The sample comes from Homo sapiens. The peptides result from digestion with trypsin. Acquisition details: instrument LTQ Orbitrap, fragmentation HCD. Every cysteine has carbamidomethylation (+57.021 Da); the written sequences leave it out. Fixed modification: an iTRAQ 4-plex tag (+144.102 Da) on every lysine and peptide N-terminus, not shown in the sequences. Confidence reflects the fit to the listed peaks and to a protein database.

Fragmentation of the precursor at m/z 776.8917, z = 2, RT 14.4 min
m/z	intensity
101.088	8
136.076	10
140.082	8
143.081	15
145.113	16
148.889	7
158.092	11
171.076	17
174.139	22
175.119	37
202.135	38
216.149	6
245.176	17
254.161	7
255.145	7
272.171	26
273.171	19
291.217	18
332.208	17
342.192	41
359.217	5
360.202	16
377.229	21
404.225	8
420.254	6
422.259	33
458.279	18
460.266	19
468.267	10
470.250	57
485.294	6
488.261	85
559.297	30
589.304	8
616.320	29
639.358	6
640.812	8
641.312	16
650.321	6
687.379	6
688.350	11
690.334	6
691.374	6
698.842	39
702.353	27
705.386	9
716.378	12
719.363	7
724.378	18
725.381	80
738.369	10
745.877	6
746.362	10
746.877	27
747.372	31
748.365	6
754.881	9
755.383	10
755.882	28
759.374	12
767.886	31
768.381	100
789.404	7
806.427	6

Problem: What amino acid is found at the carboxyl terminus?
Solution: Residue: arginine (R).

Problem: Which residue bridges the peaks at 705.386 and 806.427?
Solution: A residue mass of 101.048, that of threonine (T), matches the observed gap of 101.041.

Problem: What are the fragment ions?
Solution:
175.119 → y1
272.171 → y2
485.294 → y4
705.386 → y6
806.427 → y7
640.812 → y12++
273.171 → b2
360.202 → b3
488.261 → b4
559.297 → b5
616.320 → b6
747.372 → b7
641.312 → b12++
158.092 → y1-NH3
254.161 → y2-H2O
255.145 → y2-NH3
468.267 → y4-NH3
688.350 → y6-NH3
789.404 → y7-NH3
342.192 → b3-H2O
470.250 → b4-H2O
174.139 → a1
245.176 → a2
332.208 → a3
460.266 → a4
719.363 → a7
767.886 → parent-H2O++
768.381 → parent-NH3++
136.076 → immonium Y

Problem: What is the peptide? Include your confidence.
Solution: GASQAGMTGYGRPR
Assignment confidence: very strong, 99%